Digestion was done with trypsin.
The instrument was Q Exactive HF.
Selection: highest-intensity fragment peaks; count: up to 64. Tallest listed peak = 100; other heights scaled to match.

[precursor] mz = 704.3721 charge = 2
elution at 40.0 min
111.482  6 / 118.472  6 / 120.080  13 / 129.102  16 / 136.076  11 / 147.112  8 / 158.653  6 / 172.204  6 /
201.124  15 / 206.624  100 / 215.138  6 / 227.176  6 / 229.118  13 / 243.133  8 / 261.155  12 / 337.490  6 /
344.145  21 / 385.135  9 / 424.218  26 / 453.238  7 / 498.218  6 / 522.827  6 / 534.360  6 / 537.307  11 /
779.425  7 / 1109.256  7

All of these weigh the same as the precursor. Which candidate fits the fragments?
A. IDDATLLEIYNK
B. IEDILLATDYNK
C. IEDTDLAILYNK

The answer is A. The counts of b and y ions that match are 7 for A, 4 for B and 5 for C.

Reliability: 99%
Peaks accounted for: y3+ at 424.218, b3+ at 344.145, y1-H2O+ at 129.102, a2+ at 201.124, b2+ at 229.118, y2+ at 261.155, y4+ at 537.307, imm Y at 136.076, y1+ at 147.112, y6+ at 779.425, b5-H2O+ at 498.218